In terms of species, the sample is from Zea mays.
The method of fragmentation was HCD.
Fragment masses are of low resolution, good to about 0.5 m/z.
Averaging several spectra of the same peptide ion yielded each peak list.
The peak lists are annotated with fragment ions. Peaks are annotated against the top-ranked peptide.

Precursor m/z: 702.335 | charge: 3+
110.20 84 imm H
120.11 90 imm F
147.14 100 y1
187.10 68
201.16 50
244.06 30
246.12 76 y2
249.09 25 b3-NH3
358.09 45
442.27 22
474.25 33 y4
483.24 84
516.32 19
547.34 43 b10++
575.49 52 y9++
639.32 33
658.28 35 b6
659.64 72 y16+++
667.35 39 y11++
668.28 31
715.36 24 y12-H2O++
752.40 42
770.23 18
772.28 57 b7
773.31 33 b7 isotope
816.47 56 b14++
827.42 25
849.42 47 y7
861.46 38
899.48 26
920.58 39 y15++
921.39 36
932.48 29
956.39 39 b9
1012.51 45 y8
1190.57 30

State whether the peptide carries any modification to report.
No reportable modification.

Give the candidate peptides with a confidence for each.
GAHMNFNPSHYFVEEVVK
Probability: 99%

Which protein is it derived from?
Sucrose-phosphate synthase (SPS, P31927), residues 44 to 61.

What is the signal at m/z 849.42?
The signal at m/z 849.42 is annotated y7: the last 7 residues (FVEEVVK), charge 1+.